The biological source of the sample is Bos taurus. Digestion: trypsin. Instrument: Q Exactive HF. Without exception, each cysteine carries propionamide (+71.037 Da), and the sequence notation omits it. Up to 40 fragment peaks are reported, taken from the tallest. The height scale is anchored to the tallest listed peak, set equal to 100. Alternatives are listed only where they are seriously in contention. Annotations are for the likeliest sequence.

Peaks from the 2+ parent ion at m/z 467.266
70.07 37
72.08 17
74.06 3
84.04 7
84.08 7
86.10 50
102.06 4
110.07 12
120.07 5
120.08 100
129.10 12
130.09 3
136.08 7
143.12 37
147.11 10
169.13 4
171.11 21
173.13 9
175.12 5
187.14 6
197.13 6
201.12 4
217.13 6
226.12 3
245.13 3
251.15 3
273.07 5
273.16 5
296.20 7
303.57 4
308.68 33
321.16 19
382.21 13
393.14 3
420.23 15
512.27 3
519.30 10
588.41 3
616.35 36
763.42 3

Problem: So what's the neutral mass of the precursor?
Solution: 932.517 Da, the result of (m/z minus 1.00728) times 2.

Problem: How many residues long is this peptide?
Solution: Number of residues: 8.

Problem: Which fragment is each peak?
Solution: 70.07 imm. P, 72.08 imm. V, 84.08 imm. K-NH3, 86.10 imm. L/I, 120.08 imm. F, 129.10 y1-H2O, 130.09 y1-NH3, 143.12 a2, 147.11 y1, 169.13 internal-PV-CO, 171.11 b2, 197.13 internal-PV, 217.13 internal-FP-CO, 245.13 internal-FP, 296.20 internal-PVV, 308.68 y5++, 321.16 y2, 382.21 y6++, 420.23 y3, 519.30 y4, 616.35 y5, 763.42 y6

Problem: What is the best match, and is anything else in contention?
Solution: GIFPVVCK
Match confidence: 99%
Alternative assignments: -

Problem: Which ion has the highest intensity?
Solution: The ion at m/z 120.08 is imm. F, corresponding to the immonium ion of phenylalanine.